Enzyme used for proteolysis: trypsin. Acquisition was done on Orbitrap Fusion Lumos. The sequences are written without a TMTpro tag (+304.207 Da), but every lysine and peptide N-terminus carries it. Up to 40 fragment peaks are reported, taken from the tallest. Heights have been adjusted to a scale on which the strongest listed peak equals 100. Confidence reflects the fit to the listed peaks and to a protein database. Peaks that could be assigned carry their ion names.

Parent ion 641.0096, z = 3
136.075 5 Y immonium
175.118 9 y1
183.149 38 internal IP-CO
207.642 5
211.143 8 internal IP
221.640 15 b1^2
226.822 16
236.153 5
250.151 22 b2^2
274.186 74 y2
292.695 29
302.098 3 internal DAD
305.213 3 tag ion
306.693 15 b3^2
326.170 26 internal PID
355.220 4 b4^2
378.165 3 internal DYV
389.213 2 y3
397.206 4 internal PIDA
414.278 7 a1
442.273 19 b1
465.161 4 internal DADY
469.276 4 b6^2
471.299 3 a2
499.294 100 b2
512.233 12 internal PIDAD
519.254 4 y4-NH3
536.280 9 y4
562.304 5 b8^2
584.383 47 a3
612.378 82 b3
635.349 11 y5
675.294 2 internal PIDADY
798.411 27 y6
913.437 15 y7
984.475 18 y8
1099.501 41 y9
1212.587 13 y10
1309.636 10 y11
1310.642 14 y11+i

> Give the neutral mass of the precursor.
The neutral mass is 1920.007 Da, from (m/z − 1.00728) × 3.

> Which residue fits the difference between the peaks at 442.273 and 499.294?
Between the peaks lies a gap of 57.021, matching glycine (G), for which the residue mass is 57.021.

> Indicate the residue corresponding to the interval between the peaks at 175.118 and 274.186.
The distance between the peaks is 99.068, which fits the residue mass of valine (V), 99.068.

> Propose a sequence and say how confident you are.
* HGIPIDADYVFDVR (very strong)